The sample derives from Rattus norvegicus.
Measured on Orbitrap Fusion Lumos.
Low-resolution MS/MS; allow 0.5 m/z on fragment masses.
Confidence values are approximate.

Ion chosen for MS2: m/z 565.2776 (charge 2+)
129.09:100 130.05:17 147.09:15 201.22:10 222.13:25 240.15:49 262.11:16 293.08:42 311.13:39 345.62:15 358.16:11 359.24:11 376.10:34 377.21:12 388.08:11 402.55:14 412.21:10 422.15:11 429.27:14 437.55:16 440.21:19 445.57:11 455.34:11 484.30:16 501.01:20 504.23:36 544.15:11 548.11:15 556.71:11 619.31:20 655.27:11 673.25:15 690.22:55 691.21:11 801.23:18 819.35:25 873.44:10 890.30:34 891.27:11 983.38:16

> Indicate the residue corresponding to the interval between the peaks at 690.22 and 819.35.
The distance between the peaks is 129.13, which fits the residue mass of glutamate (E), 129.04.

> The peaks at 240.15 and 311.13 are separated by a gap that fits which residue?
Observed 70.98, residue mass 71.04, matched to alanine (A).

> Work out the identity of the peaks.
147.09: y1 +K; 262.11: y2 +D; 376.10: y3 +N; 504.23: y4 +K; 619.31: y5 +D; 690.22: y6 +A; 345.62: y6++; 819.35: y7 +E; 890.30: y8 +A; 240.15: b2 +[Ammonia-loss]-QK; 311.13: b3 +A; 440.21: b4 +E; 983.38: b9; 129.09: y1-H2O; 358.16: y3-H2O; 673.25: y6-NH3; 222.13: b2-H2O; 293.08: b3-H2O; 422.15: b4-H2O; 412.21: a4; 377.21: y3 isotope; 691.21: y6 isotope; 891.27: y8 isotope

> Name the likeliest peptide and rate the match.
1. [Ammonia-loss]-QKAEADKNDK	firm

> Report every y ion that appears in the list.
y1, y2, y3, y4, y5, y6, y7 and y8.

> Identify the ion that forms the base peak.
The peak at m/z 129.09 is assigned to y1-H2O, which represents the last residue (K), charge 1+ after loss of water.

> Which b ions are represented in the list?
b2, b3, b4 and b9.

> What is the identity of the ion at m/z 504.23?
What appears at m/z 504.23 is y4, namely the last 4 residues (KNDK), charge 1+.